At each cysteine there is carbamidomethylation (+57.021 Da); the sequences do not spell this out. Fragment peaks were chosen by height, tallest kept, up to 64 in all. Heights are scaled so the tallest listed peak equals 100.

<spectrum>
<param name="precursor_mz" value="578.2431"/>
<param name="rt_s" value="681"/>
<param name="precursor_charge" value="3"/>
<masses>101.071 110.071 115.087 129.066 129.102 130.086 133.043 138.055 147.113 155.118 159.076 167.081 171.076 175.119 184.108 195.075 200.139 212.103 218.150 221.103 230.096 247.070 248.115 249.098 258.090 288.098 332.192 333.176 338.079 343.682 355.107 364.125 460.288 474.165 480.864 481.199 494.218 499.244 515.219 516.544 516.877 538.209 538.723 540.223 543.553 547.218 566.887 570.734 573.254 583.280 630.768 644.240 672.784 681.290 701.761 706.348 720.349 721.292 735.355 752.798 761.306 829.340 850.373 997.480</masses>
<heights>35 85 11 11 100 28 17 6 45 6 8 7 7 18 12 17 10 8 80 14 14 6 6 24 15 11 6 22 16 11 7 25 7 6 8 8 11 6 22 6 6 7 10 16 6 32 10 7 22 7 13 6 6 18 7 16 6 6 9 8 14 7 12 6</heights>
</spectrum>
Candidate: NPCTDGTHDCN(+0.98)KNAK
Match confidence: tentative
Other contenders: NPCTDGTHDCNKN(+0.98)AK (doubtful)
The doubt is over which residue is modified.
Neutral mass: 1731.707 Da
Assigned peaks (first sequence): 110.071 is Imm-H, 129.102 is y1-H2O, 130.086 is y1-NH3, 133.043 is Imm-C(cam), 147.113 is y1, 159.076 is internal GT, 184.108 is a2, 195.075 is b2-NH3, 200.139 is y2-H2O, 212.103 is b2, 218.150 is y2, 230.096 is internal PC-CO, 258.090 is internal PC, 332.192 is y3, 355.107 is b3-NH3, 460.288 is y4, 474.165 is internal PCTD, 494.218 is y8^2, 540.223 is y14^3, 573.254 is y10^2, 630.768 is y11^2, 672.784 is y12-NH3^2, 681.290 is y12^2, 752.798 is y13-NH3^2, 761.306 is y13^2, 850.373 is y7

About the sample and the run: The analysed material came from Homo sapiens. The protein sample was treated with trypsin for digestion. Peptide fragmentation: HCD.